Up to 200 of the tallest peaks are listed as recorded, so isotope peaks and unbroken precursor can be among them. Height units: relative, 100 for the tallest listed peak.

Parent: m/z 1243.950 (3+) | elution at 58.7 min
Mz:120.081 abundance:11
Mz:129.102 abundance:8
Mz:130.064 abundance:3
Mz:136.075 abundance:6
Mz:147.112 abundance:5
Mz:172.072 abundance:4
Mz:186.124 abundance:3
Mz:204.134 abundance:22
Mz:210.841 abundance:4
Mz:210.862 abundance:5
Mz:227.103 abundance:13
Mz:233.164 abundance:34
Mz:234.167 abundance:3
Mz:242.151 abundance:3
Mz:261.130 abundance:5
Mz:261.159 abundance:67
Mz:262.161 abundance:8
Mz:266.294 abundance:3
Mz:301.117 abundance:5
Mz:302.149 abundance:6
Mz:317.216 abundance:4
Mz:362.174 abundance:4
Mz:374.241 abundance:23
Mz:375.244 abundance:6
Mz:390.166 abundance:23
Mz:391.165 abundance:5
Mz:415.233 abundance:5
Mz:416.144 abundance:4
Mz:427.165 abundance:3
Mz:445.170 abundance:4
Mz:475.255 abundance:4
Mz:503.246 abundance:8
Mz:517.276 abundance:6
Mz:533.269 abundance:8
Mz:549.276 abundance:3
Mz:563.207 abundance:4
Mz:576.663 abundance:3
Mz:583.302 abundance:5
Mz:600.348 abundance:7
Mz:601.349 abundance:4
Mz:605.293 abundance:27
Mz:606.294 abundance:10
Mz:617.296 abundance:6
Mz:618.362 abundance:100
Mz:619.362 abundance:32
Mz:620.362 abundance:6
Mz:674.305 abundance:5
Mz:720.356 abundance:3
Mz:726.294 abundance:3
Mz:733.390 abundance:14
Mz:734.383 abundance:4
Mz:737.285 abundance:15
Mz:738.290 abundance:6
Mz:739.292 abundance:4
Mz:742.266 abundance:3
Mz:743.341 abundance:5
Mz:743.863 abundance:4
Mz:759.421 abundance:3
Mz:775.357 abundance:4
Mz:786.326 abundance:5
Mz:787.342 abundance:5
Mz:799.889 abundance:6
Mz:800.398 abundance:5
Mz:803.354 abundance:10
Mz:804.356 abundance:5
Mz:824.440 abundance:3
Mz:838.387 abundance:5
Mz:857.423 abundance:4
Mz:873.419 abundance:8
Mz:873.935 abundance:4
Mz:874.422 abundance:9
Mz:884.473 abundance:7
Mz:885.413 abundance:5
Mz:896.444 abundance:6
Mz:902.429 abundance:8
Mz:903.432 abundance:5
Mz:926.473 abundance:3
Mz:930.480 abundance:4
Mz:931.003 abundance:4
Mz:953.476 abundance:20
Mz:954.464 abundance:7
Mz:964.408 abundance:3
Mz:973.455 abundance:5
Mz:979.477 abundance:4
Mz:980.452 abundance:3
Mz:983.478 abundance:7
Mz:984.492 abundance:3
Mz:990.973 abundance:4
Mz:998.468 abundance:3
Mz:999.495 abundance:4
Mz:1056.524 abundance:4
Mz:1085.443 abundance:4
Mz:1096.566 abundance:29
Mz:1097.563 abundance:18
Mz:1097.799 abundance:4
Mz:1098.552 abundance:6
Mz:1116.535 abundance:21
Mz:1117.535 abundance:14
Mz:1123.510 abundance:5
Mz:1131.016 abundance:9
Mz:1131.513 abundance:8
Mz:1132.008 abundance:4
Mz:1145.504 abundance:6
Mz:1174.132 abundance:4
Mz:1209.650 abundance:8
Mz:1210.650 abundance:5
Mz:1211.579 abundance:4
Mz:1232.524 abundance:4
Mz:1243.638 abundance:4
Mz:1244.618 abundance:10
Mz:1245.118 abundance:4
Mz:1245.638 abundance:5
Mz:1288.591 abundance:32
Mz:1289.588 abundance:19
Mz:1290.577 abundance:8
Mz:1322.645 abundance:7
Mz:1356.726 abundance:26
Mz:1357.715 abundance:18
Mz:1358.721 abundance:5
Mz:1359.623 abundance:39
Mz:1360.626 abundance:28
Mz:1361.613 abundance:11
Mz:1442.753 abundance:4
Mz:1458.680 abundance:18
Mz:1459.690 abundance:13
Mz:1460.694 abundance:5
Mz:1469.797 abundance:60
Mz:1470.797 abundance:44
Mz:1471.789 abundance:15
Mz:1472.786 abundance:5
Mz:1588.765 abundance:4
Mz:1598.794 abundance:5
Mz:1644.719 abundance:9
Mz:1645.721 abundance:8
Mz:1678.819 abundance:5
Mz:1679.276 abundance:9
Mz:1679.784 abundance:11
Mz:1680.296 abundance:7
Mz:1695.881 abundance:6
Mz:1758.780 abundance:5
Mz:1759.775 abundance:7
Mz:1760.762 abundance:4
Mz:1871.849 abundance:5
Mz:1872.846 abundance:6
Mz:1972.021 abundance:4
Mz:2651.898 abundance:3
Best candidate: IFLPDGLLDRSEIPEYLNGEVAGDYGYDPFGLGK
Estimated confidence: 99%
PTMs: none; Theoretical neutral mass: 3728.8250 Da; Bond coverage: 20 of 33; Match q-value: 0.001; Measured neutral mass: 3728.828 Da
Fragment assignments: 120.081 = immonium F; 129.102 = y(1)-H2O; 136.075 = immonium Y; 147.112 = y(1); 172.072 = internal NG; 186.124 = y(2)-H2O; 204.134 = y(2); 227.103 = internal PE; 233.164 = a(2); 234.167 = a(2) isotope; 261.159 = b(2); 262.161 = b(2) isotope; 302.149 = internal PFG; 317.216 = y(3); 374.241 = b(3); 375.244 = b(3) isotope; 390.166 = internal PEY; 415.233 = internal PFGL; 503.246 = internal IPEY; 617.296 = internal PEYLN; 618.362 = y(6); 619.362 = y(6) isotope; 620.362 = y(6) 2nd isotope; 733.390 = y(7); 896.444 = y(8); 953.476 = y(9); 1116.535 = y(10); 1117.535 = y(10) isotope; 1131.016 = y(21) 2+; 1131.513 = y(21) 2+ isotope; 1132.008 = y(21) 2+ 2nd isotope; 1209.650 = b(11)-H2O; 1210.650 = b(11)-H2O isotope; 1288.591 = y(12); 1289.588 = y(12) isotope; 1356.726 = b(12); 1359.623 = y(13); 1360.626 = y(13) isotope; 1458.680 = y(14); 1459.690 = y(14) isotope; 1460.694 = y(14) 2nd isotope; 1469.797 = b(13); 1470.797 = b(13) isotope; 1471.789 = b(13) 2nd isotope; 1472.786 = b(13) 3rd isotope; 1644.719 = y(16); 1645.721 = y(16) isotope; 1678.819 = b(30) 2+; 1695.881 = b(15); 1758.780 = y(17); 1759.775 = y(17) isotope; 1871.849 = y(18); 1872.846 = y(18) isotope; 1972.021 = b(17)

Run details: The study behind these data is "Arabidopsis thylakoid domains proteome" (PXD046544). The sample originates from Arabidopsis thaliana. Sample details: strain: Col-0; genotype: wild type; material: thylakoid grana fraction. Protease: trypsin. Spectra were acquired by HCD fragmentation; the instrument was Q Exactive.